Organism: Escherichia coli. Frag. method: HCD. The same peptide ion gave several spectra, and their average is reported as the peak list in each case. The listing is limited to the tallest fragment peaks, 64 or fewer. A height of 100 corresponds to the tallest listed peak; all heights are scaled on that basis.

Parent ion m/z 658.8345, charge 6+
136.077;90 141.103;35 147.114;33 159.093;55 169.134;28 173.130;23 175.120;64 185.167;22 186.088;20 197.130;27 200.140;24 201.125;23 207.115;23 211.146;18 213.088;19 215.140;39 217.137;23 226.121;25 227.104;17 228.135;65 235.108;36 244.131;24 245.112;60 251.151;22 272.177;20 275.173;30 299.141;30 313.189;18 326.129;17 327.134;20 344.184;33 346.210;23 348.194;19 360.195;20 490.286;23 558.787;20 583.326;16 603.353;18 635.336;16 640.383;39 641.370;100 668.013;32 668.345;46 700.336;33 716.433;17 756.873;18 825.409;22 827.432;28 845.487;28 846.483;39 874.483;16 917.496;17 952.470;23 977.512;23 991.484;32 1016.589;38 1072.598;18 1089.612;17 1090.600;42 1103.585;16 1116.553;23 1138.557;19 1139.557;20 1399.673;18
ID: YALWLMTDKTAPDAGQIAPALAHIGPESTESNHSAKR
Probability correct: 90%
Other candidates: none found
PTMs: none
Theoretical neutral mass: 3946.9636 Da
Backbone bonds with an ion: 9 of 36
What each peak is: 136.077 = imm Y | 159.093 = imm W | 175.120 = y1 | 207.115 = a2 | 235.108 = b2 | 313.189 = int QIA | 348.194 = b3 | 490.286 = int PALAH | 558.787 = y10^2 | 668.013 = y19^3 | 668.345 = y19^3+i | 700.336 = y13^2 | 756.873 = y14^2 | 825.409 = y15^2 | 917.496 = y17^2 | 1116.553 = y10 | 1399.673 = y13